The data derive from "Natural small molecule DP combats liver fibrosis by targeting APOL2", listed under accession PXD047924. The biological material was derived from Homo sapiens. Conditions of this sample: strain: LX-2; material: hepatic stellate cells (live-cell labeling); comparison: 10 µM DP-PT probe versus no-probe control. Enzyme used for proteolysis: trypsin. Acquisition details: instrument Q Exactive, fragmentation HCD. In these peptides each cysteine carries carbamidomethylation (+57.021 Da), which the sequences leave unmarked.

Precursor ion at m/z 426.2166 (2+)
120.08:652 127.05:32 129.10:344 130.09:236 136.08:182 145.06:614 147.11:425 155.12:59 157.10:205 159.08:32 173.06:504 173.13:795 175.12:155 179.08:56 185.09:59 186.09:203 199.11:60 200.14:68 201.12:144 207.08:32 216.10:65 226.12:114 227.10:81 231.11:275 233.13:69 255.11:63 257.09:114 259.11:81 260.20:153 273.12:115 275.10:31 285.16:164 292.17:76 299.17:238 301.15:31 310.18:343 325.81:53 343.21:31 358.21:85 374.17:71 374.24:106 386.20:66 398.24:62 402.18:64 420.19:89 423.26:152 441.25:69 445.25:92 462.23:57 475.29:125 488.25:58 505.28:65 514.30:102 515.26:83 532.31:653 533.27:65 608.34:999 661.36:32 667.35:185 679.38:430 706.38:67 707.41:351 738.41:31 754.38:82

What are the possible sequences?
- GDQQLYK (85%)
- something else (15%)

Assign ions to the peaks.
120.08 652 ?
127.05 32 ?
129.10 344 y1-H2O
130.09 236 y1-NH3
136.08 182 imm. Y
145.06 614 a2
147.11 425 y1
155.12 59 ?
157.10 205 ?
159.08 32 ?
173.06 504 b2
173.13 795 ?
175.12 155 ?
179.08 56 ?
185.09 59 ?
186.09 203 ?
199.11 60 ?
200.14 68 ?
201.12 144 ?
207.08 32 ?
216.10 65 ?
226.12 114 ?
227.10 81 ?
231.11 275 ?
233.13 69 ?
255.11 63 ?
257.09 114 ?
259.11 81 ?
260.20 153 ?
273.12 115 a3
275.10 31 ?
285.16 164 ?
292.17 76 y2-H2O
299.17 238 ?
301.15 31 ?
310.18 343 y2
325.81 53 ?
343.21 31 ?
358.21 85 ?
374.17 71 ?
374.24 106 ?
386.20 66 ?
398.24 62 ?
402.18 64 ?
420.19 89 ?
423.26 152 y3
441.25 69 ?
445.25 92 ?
462.23 57 ?
475.29 125 ?
488.25 58 ?
505.28 65 ?
514.30 102 ?
515.26 83 ?
532.31 653 ?
533.27 65 internal-QQLY
608.34 999 ?
661.36 32 ?
667.35 185 ?
679.38 430 y5
706.38 67 ?
707.41 351 ?
738.41 31 ?
754.38 82 ?